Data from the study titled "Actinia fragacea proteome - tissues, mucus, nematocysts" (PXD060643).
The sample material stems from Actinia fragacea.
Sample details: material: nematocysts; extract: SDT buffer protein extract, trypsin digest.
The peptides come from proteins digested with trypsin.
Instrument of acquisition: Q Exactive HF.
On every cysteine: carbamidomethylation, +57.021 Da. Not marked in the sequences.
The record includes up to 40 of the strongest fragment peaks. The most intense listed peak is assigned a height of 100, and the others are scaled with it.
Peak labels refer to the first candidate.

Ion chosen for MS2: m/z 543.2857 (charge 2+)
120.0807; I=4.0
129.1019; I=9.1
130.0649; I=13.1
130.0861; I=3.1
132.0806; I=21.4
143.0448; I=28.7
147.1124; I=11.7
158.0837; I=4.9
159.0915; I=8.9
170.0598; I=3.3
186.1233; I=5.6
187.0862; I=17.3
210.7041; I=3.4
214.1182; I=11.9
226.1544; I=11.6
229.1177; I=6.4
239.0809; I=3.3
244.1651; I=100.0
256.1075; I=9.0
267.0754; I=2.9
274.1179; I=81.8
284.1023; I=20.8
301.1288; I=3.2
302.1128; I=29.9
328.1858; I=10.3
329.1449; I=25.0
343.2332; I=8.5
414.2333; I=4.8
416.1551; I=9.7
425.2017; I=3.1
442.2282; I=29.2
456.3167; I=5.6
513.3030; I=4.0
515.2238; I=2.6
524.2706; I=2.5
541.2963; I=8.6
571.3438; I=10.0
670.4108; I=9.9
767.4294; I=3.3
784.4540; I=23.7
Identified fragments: 244.17 y2; 274.12 a2; 302.11 b2; 442.23 int. NVDL; 329.14 int. NVD; 784.45 y7; 284.10 b2-H2O; 214.12 int. NV; 147.11 y1; 226.15 y2-H2O; 328.19 int. VDL; 571.34 y5; 670.41 y6; 416.16 b3; 129.10 y1-H2O; 159.09 imm. W; 343.23 y3; 229.12 int. DL; 456.32 y4; 186.12 int. NV-CO; 767.43 y7-NH3; 301.13 int. WN; 130.09 y1-NH3; 515.22 b4
Best candidate: DWNVDLVPK
Certainty: confident
PTMs: none; Formula: C50H76N12O15; Theoretical neutral mass: 1084.5553 Da; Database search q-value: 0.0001; Source protein: Rab GDP dissociation inhibitor (LOC116301660, A0A6P8IIN4); Precursor neutral mass: 1084.557 Da; Residues whose order the peaks leave open: D1-W2